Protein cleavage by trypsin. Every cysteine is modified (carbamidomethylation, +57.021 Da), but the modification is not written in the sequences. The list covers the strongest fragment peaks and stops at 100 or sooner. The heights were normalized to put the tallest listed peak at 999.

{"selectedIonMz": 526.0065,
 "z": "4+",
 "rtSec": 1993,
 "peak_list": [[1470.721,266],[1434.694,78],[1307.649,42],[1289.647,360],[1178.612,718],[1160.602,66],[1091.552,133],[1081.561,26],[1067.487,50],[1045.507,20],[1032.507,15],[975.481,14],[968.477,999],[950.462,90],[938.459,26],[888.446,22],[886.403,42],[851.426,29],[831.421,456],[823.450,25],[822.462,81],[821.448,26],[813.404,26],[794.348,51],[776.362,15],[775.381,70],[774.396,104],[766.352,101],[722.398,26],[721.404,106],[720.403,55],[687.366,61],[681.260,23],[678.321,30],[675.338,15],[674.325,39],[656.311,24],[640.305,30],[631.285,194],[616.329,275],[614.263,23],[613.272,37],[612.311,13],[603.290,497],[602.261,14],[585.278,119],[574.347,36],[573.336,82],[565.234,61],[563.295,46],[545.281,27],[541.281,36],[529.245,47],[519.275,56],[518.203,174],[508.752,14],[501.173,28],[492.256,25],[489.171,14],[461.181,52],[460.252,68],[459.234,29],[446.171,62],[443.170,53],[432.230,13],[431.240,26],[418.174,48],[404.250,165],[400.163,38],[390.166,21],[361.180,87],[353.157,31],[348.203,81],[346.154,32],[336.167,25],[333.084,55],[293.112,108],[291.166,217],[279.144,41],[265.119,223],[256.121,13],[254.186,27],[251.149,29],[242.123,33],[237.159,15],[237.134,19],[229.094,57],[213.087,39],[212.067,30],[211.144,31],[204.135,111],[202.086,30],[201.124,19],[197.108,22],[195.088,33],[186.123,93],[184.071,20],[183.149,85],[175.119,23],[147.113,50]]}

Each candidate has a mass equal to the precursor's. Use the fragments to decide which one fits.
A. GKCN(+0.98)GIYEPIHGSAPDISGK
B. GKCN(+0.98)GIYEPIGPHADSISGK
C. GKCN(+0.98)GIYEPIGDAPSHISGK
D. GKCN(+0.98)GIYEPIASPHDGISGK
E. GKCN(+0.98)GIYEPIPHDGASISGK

A = GKCN(+0.98)GIYEPIHGSAPDISGK. In terms of matched b and y ions, the counts are 21 for A, 16 for B, 16 for C, 16 for D and 16 for E.

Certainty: 0.98
Assignments: 147.113 is y1, 183.149 is PI-28 internal, 186.123 is b2, 195.088 is HG internal, 201.124 is IS internal, 204.135 is y2, 211.144 is PI internal, 213.087 is PD internal, 251.149 is IH internal, 265.119 is YE-28 internal, 291.166 is y3, 293.112 is YE internal, 333.084 is CN(+0.98)G internal, 346.154 is b3, 348.203 is PIH internal, 353.157 is HGSA internal, 390.166 is YEP internal, 404.250 is y4, 443.170 is b4-18, 446.171 is CN(+0.98)GI internal, 461.181 is b4, 492.256 is PIHGS internal, 501.173 is b5-17, 518.203 is b5, 519.275 is y5, 541.281 is y11^2, 563.295 is PIHGSA internal, 603.290 is a6, 613.272 is b6-18, 614.263 is b6-17, 616.329 is y6, 631.285 is b6, 687.366 is y7, 766.352 is a7, 774.396 is y8, 794.348 is b7, 813.404 is y9-18, 831.421 is y9, 950.462 is y10-18, 968.477 is y10, 1081.561 is y11, 1160.602 is y12-18, 1178.612 is y12, 1289.647 is y13-18, 1307.649 is y13, 1470.721 is y14